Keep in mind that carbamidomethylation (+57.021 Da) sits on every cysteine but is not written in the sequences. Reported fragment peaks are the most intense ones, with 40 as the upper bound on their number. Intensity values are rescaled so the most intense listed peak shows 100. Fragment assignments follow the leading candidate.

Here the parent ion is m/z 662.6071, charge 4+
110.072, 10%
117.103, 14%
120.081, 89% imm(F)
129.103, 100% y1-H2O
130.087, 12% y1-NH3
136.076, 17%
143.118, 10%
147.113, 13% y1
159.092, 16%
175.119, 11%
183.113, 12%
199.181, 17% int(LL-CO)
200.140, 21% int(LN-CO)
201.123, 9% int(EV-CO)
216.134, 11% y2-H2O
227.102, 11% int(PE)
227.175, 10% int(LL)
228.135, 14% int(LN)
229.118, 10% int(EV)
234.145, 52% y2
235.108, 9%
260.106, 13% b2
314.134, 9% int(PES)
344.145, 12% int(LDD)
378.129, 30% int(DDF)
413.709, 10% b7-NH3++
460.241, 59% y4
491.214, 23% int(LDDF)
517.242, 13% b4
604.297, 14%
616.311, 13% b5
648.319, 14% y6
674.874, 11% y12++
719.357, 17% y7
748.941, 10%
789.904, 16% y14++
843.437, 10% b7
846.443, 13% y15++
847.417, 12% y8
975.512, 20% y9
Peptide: VCKEVLNLLDDFLIKQASTPESK, probability 0.99
Modified residues: only the fixed ones; Monoisotopic mass: 2646.3939 Da; Mass error: +2.1 ppm; Explained intensity: 84%; Backbone bonds with an ion: 14 of 22; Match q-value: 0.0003; Taxon: Macrostomum lignano; Residues the ladder does not order: V1-C2, K3-E4, L6-N7, F12-I14, S18-T19, P20-E21

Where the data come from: Organism of origin: Macrostomum lignano. Sample details: strain: DV1. Peptides were generated by digestion with trypsin. Data were collected with HCD fragmentation on Q Exactive.